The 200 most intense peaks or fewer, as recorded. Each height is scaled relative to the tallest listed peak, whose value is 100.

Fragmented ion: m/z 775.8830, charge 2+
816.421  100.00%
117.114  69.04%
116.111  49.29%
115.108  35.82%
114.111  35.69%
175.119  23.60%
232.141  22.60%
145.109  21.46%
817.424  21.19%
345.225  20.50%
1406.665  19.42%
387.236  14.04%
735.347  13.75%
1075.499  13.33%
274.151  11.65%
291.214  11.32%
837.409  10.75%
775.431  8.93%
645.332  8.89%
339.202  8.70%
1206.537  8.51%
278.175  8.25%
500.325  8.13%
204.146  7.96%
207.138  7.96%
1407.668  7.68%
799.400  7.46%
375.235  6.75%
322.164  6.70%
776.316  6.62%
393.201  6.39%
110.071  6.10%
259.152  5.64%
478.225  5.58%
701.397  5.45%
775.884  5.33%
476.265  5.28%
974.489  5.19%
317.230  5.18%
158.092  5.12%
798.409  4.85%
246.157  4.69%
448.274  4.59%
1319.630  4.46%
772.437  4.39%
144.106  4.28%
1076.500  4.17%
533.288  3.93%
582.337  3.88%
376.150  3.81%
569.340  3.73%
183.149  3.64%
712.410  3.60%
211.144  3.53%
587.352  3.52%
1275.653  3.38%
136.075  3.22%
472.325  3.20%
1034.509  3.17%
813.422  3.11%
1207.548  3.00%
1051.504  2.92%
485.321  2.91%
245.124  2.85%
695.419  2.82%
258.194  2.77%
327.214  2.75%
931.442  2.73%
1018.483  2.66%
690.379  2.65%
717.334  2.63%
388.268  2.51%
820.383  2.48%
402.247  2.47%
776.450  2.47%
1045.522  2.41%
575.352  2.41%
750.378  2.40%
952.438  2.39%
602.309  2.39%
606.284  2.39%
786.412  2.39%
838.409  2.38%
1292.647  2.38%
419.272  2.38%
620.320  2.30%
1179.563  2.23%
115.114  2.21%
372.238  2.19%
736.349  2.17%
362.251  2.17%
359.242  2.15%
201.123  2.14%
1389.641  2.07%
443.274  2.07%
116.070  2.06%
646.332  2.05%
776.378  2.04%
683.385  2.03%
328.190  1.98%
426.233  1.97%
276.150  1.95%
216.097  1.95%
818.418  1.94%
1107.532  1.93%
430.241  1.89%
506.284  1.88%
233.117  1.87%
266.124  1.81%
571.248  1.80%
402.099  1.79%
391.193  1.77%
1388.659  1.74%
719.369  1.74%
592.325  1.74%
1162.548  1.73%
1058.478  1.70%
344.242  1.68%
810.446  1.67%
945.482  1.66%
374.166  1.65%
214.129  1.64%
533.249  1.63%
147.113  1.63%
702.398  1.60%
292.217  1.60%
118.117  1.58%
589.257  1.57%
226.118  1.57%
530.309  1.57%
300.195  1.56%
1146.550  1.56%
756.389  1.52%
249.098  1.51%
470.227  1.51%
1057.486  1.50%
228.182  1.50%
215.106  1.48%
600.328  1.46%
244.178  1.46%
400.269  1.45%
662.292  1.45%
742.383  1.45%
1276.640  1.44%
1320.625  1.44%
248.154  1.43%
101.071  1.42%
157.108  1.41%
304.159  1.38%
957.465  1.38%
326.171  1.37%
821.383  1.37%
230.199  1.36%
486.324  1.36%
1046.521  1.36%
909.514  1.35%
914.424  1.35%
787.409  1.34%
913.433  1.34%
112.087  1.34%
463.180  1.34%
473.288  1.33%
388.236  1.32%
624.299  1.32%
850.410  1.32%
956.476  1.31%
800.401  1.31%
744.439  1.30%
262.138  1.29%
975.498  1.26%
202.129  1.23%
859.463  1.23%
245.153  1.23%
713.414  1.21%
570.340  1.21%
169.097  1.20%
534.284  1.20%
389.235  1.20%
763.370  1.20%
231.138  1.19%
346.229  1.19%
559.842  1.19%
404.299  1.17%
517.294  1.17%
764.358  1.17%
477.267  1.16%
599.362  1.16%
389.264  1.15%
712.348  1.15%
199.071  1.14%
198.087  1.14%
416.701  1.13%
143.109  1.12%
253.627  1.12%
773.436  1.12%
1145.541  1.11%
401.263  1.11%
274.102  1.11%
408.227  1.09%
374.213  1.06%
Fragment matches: 101.071 -> Q immonium | 112.087 -> R-NH3 immonium | 114.111 -> tag reporter | 115.108 -> tag reporter | 115.114 -> tag reporter | 116.111 -> tag reporter | 117.114 -> tag reporter | 118.117 -> tag reporter isotope | 145.109 -> cleaved tag | 157.108 -> y1-H2O | 158.092 -> y1-NH3 | 175.119 -> y1 | 183.149 -> PL-CO internal | 198.087 -> QS-H2O internal | 204.146 -> a1 | 211.144 -> PL internal | 216.097 -> QS internal | 232.141 -> b1 | 304.159 -> y2 | 317.230 -> a2 | 326.171 -> DPL internal | 327.214 -> b2-H2O | 339.202 -> PLQ internal | 345.225 -> b2 | 346.229 -> b2 isotope | 374.166 -> y3-NH3 | 391.193 -> y3 | 426.233 -> PLQS internal | 448.274 -> a3 | 476.265 -> b3 | 477.267 -> b3 isotope | 478.225 -> y4 | 533.288 -> b4 | 589.257 -> y5-NH3 | 592.325 -> a5 | 602.309 -> b5-H2O | 606.284 -> y5 | 620.320 -> b5 | 717.334 -> b6-H2O | 719.369 -> y6 | 735.347 -> b6 | 736.349 -> b6 isotope | 775.884 -> precursor²⁺ | 798.409 -> y7-H2O | 799.400 -> y7-NH3 | 800.401 -> y7-NH3 isotope | 816.421 -> y7 | 817.424 -> y7 isotope | 913.433 -> y8-H2O | 914.424 -> y8-NH3 | 931.442 -> y8 | 945.482 -> b8 | 1018.483 -> y9 | 1057.486 -> y10-H2O | 1058.478 -> y10-NH3 | 1075.499 -> y10 | 1076.500 -> y10 isotope | 1206.537 -> y11 | 1207.548 -> y11 isotope | 1319.630 -> y12 | 1320.625 -> y12 isotope
Sequence: (+144.10)-SLMGSDPLQSSER, 99%
Formula: C60[13C]3H107N18[15N]O24S
Calculated mass: 1549.7528 Da
Precursor error: -0.9 ppm
Intensity explained: 59%
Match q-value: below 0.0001
Observed mass: 1549.751 Da
Residues whose order the peaks leave open: none

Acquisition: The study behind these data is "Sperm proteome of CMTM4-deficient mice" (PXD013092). Source organism: Mus musculus. Conditions of this sample: material: sperm; itraq mix: Cmtm4 knockout and wild type. The protease used was trypsin. Data acquired on Q Exactive.